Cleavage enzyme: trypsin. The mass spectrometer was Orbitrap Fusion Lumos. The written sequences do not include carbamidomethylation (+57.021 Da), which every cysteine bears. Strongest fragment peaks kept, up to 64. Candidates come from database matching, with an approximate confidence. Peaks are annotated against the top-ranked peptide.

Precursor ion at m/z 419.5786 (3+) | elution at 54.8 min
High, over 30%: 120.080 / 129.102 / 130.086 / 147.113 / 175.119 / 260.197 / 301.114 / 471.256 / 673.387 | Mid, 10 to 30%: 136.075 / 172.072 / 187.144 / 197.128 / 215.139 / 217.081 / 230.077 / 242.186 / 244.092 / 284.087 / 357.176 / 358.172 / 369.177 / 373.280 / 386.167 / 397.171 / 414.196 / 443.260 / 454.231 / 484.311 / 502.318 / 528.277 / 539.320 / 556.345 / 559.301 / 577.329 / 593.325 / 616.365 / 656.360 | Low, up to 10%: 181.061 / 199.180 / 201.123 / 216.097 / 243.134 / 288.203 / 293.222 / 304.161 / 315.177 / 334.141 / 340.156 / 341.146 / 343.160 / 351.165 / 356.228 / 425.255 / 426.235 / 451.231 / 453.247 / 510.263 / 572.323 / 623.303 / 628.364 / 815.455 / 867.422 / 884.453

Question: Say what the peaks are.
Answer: 147.113 [y1+] | 260.197 [y2+] | 373.280 [y3+] | 187.144 [y3++] | 502.318 [y4+] | 616.365 [y5+] | 673.387 [y6+] | 572.323 [y10++] | 242.186 [b2+] | 356.228 [b3+] | 471.256 [b4+] | 884.453 [b8+] | 129.102 [y1-H2O+] | 130.086 [y1-NH3+] | 484.311 [y4-H2O+] | 656.360 [y6-NH3+] | 453.247 [b4-H2O+] | 454.231 [b4-NH3+] | 867.422 [b8-NH3+] | 443.260 [a4+] | 172.072 [GN internal] | 215.139 [EL-CO internal] | 216.097 [NE-CO internal] | 230.077 [ND internal] | 243.134 [EL internal] | 244.092 [NE internal] | 301.114 [GNE internal] | 343.160 [NDL internal] | 357.176 [NEL internal] | 358.172 [KND internal] | 414.196 [LGNE internal]

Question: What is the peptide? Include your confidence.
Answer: LKNDLGNELIK 99%